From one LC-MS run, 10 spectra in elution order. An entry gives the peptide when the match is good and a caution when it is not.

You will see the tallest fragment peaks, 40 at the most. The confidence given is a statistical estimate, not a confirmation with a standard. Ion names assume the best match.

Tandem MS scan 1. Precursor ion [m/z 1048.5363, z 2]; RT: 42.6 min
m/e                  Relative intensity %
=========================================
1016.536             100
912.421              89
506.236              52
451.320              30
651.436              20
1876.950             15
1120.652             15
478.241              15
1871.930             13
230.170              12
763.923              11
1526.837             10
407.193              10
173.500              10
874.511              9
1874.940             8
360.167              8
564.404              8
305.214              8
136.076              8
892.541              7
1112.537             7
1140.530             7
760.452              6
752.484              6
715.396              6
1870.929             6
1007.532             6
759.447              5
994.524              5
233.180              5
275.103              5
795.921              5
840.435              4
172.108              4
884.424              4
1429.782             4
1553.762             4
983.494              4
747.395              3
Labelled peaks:
1016.536 → precursor-CH4SO²⁺
912.421 → b8
506.236 → b4
451.320 → y1
651.436 → y3
1120.652 → y8-CH4SO
478.241 → a4
763.923 → y12-CH4SO²⁺
1526.837 → y12-CH4SO
407.193 → int PPPD
564.404 → y2
305.214 → intact tag
136.076 → imm(Y)
892.541 → y6-CH4SO
1112.537 → a10
1140.530 → b10
752.484 → y4
715.396 → y11-CH4SO²⁺
275.103 → b2-H2O
795.921 → y12²⁺
884.424 → a8
1429.782 → y11-CH4SO
747.395 → y11²⁺
Candidate peptides:
* [Acetyl]-SYGRPPPDVEGM[Oxidation]TSLK[TMTpro] | 99%

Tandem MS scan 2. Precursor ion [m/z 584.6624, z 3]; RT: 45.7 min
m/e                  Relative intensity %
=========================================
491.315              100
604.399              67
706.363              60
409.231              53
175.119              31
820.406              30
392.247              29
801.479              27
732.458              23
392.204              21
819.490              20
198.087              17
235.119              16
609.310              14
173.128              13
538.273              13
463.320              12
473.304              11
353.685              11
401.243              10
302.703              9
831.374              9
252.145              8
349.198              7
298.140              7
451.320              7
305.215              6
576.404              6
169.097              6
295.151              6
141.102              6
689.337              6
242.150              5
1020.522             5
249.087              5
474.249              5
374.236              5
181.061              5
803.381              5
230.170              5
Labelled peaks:
491.315 → b2
604.399 → b3
706.363 → y6
409.231 → y3
175.119 → y1
820.406 → y7
392.247 → b1
801.479 → b5-H2O
732.458 → b4
392.204 → y3-NH3
819.490 → b5
235.119 → int PH
609.310 → y5
538.273 → y4
463.320 → a2
473.304 → b2-H2O
353.685 → y6²⁺
298.140 → int PAE
305.215 → intact tag
576.404 → a3
169.097 → int PA
295.151 → y2-NH3
141.102 → int PA-CO
689.337 → y6-NH3
242.150 → int LQ
1020.522 → y9
803.381 → y7-NH3
Candidate peptides:
* [TMTpro]-SVLQSINPAEPHR | 99%

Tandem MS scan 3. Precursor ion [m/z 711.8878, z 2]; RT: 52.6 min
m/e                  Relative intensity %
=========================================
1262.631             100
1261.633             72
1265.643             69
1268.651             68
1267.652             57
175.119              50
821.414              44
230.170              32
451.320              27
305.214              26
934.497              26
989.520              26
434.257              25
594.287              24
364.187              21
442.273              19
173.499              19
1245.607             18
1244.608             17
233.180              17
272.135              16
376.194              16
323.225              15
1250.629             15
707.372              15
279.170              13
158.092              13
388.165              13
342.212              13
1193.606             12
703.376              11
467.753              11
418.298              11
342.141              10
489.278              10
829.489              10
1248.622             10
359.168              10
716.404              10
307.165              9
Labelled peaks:
175.119 → y1
821.414 → b4
305.214 → intact tag
934.497 → b5
989.520 → y8
434.257 → b1
594.287 → b2
272.135 → y2-NH3
376.194 → y3
707.372 → b3
158.092 → y1-NH3
388.165 → int C[Carbamidomethyl]LN
703.376 → precursor-NH3²⁺
489.278 → y4
829.489 → y7
359.168 → y3-NH3
716.404 → y6
Candidate peptides:
* [TMTpro]-EC[Carbamidomethyl]LNLLSNR | 99%

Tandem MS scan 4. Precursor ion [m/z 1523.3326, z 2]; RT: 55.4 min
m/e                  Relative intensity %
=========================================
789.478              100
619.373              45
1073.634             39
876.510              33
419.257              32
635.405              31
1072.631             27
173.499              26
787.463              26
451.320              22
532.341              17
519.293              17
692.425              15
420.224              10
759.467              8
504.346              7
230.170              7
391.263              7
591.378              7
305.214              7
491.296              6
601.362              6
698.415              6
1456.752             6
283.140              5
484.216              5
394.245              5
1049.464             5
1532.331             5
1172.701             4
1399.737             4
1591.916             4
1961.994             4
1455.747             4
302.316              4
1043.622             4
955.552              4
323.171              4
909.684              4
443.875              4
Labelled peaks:
789.478 → y5
619.373 → b3
876.510 → y6
419.257 → b1
635.405 → y3
1072.631 → y8
787.463 → b5
451.320 → y1
532.341 → b2
519.293 → int PPPQV
692.425 → y4
420.224 → int PPPQ
759.467 → a5
504.346 → a2
391.263 → a1
591.378 → a3
305.214 → intact tag
601.362 → b3-H2O
698.415 → b4-H2O
1456.752 → b12 isotope
283.140 → int PAN
484.216 → int PANSN
1455.747 → b12
955.552 → b7
323.171 → int PPQ
Candidate peptides:
* [TMTpro]-NLSPAPANSNQGPPPQVPVSPGPSK[TMTpro] | 99%

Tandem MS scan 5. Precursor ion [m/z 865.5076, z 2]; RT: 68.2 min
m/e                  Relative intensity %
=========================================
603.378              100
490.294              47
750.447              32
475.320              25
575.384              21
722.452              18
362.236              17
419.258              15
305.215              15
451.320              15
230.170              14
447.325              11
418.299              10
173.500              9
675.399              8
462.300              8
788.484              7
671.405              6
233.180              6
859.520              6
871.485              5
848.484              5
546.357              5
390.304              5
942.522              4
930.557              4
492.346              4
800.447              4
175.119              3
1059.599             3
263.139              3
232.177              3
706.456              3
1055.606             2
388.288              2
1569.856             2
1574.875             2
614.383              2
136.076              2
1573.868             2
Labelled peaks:
305.215 → intact tag
451.320 → y1
418.299 → b1
675.399 → b3
788.484 → b4
671.405 → y3
859.520 → b5
871.485 → y5
546.357 → b2
390.304 → a1
942.522 → y6
930.557 → b6
800.447 → y4
1059.599 → b7
1055.606 → y7
614.383 → y2
136.076 → imm(Y)
Candidate peptides:
* [TMTpro]-LQELAAEGYK[TMTpro] | 90%

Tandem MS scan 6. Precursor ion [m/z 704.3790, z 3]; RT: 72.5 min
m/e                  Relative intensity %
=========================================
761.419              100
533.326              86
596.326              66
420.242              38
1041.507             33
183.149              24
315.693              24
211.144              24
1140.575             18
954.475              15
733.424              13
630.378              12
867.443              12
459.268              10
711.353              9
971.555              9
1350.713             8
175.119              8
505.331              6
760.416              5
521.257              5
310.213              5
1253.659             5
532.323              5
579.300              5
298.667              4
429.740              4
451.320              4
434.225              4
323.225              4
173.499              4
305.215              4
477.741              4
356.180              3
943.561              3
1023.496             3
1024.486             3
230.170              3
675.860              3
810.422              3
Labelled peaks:
761.419 → b4
533.326 → b2
596.326 → y5
420.242 → b1
1041.507 → y10
183.149 → int IP-CO
211.144 → int IP
1140.575 → y11
954.475 → y9
733.424 → a4
630.378 → b3
867.443 → y8
459.268 → y4
711.353 → y6
971.555 → b6
1350.713 → y13
175.119 → y1
505.331 → a2
521.257 → y10²⁺
310.213 → int PLV
1253.659 → y12
579.300 → y5-NH3
298.667 → y5²⁺
434.225 → y8²⁺
305.215 → intact tag
477.741 → y9²⁺
356.180 → y6²⁺
943.561 → a6
1023.496 → y10-H2O
1024.486 → y10-NH3
675.860 → y13²⁺
810.422 → y7
Candidate peptides:
* [TMTpro]-DIPMPLVSSGVDHGNLR | 99%

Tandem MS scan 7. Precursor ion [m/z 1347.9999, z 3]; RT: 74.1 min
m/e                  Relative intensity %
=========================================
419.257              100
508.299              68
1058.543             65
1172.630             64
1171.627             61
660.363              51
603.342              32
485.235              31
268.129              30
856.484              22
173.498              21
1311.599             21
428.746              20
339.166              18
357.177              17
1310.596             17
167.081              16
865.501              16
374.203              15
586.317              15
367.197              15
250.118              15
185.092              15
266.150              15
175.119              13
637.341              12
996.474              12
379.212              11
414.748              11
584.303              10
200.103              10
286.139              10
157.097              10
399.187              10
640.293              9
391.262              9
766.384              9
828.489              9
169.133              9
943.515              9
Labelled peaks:
419.257 → b1
508.299 → y4
1058.543 → b8
1172.630 → b9 isotope
1171.627 → b9
660.363 → b4
603.342 → b3
485.235 → int PSTAQ
268.129 → int PST-H2O
856.484 → b6
1311.599 → y11 isotope
339.166 → int PSGP
357.177 → int QVE
1310.596 → y11
167.081 → int PS-H2O
586.317 → b3-NH3
185.092 → int PS
175.119 → y1
637.341 → y5
996.474 → y8
584.303 → int PSTAQV
200.103 → int AQ
286.139 → int PST
157.097 → int PS-CO
399.187 → int PVSD
391.262 → a1
766.384 → y6
828.489 → a6
943.515 → b7
Candidate peptides:
* [TMTpro]-NPSGPVSDLPSTAQVEPSVTYTSLGQETEEEPHVR | 90%

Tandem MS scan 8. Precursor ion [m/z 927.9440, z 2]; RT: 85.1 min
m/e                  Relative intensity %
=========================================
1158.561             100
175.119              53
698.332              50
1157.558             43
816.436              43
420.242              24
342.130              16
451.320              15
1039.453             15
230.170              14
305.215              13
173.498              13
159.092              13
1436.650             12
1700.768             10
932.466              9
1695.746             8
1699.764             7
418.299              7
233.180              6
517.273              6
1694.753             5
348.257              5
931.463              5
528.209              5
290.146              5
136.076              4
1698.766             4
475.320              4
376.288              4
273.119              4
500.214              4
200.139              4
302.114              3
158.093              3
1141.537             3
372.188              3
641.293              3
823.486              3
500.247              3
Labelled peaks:
175.119 → y1
698.332 → b3
1157.558 → y9
816.436 → y6
420.242 → b1
342.130 → int DPE
1039.453 → b6
305.215 → intact tag
159.092 → imm(W)
517.273 → y4
931.463 → y7
528.209 → int PEDW
290.146 → y2
136.076 → imm(Y)
273.119 → y2-NH3
302.114 → int DW
158.093 → y1-NH3
372.188 → y3-NH3
641.293 → int PEDWL
500.247 → y4-NH3
Candidate peptides:
* [TMTpro]-DYDPEDWLQVDR | 99%

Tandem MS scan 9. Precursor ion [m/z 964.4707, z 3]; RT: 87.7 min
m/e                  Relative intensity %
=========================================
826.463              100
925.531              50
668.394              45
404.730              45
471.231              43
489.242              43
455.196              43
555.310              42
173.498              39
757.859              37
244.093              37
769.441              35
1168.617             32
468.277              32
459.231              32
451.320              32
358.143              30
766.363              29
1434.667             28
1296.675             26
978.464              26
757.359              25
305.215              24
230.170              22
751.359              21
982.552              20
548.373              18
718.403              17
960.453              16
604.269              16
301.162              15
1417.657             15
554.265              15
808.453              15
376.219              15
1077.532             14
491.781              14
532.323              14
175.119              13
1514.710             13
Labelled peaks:
826.463 → b5
925.531 → b6
668.394 → b3
489.242 → y5-CH4SO
455.196 → int PPME
555.310 → b2
244.093 → int GAD
769.441 → b4
1168.617 → b9
468.277 → b1
358.143 → int PME
1434.667 → y13-CH4SO
1296.675 → b10
978.464 → y9-CH4SO
305.215 → intact tag
982.552 → b7
604.269 → y6-CH4SO
301.162 → y3-H2O
554.265 → int PPMEV
808.453 → b5-H2O
1077.532 → y10-CH4SO
175.119 → y1
Candidate peptides:
* [TMTpro]-YSITGVGADQPPMEVFNIDSM[Oxidation]SGR | 50%
* [TMTpro]-YSITGVGADQPPM[Oxidation]EVFNIDSMSGR | 40%
The peaks do not settle the modification site.

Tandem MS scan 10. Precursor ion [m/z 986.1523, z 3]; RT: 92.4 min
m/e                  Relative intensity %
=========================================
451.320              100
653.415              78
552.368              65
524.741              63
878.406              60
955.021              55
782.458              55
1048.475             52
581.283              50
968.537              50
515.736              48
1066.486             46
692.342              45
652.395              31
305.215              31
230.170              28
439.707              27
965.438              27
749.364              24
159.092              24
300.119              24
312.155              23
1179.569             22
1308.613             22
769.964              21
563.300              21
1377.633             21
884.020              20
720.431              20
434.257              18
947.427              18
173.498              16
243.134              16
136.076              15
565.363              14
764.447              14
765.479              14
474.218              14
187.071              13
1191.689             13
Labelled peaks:
451.320 → y1
653.415 → y3
552.368 → y2
878.406 → b5
782.458 → y4
1048.475 → b7-H2O
968.537 → y5
1066.486 → b7
692.342 → b3
305.215 → intact tag
965.438 → b6
749.364 → b4
159.092 → imm(W)
1179.569 → b8
1308.613 → b9
563.300 → b2
1377.633 → b10-H2O
434.257 → b1
947.427 → b6-H2O
243.134 → int LE
136.076 → imm(Y)
764.447 → y4-H2O
187.071 → int EG
Candidate peptides:
* [TMTpro]-EEEGESTLESLSETYWETTK[TMTpro] | 99%

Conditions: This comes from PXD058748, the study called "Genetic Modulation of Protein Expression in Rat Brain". Derived from Rattus norvegicus. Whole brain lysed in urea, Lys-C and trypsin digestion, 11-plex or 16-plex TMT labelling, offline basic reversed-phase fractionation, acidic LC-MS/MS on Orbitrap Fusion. Sample conditions: material: whole brain. Peptides were generated by digestion with trypsin. The instrument in this experiment was Orbitrap Fusion; ions were fragmented by HCD.